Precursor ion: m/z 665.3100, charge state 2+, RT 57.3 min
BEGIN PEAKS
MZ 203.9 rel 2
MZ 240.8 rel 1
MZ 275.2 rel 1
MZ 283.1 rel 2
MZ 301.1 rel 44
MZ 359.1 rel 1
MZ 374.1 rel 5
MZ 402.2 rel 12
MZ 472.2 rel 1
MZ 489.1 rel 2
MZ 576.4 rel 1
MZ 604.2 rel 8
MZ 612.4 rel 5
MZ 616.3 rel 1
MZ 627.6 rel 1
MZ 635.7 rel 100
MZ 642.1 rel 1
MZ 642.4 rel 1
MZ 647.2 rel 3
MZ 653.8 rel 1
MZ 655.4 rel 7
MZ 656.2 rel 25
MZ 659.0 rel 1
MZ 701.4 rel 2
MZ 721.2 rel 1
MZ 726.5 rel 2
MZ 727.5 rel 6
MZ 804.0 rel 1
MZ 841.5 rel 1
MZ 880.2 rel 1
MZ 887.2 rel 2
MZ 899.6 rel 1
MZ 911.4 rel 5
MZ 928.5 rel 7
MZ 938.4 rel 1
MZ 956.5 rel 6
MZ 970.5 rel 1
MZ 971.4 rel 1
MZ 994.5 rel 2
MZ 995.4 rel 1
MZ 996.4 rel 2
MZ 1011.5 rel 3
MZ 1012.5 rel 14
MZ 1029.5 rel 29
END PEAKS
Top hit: C[+57.0215]NVDDNPITPGK
Posterior probability: 0.99
Next best: none in contention
Mods: carbamidomethylation on C1; Calculated monoisotopic mass: 1328.6031 Da; Precursor mass error: +1.8 ppm; Share of listed intensity explained: 52%; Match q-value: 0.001; Residues the ladder does not order: C1-V3, P7-I8, P10-K12
Ion assignments:
- y(3)-H2O, 283.1
- y(3), 301.1
- b(3), 374.1
- y(4), 402.2
- b(5), 604.2
- y(6), 612.4
- precursor-H2O^2, 656.2
- y(7), 726.5
- b(8)-NH3, 911.4
- b(8), 928.5
- y(9), 956.5
- b(9)-H2O, 1011.5
- b(9)-NH3, 1012.5
- b(9), 1029.5

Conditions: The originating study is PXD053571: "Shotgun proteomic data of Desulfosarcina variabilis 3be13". Organism of origin: Desulfosarcina variabilis str. Montpellier. Experimental condition: strain: 3be13; material: cell pellet. Digestion was done with trypsin. Which instrument? Bruker Daltonics amaZon series. The fragment scans are low resolution (about ±0.5 m/z).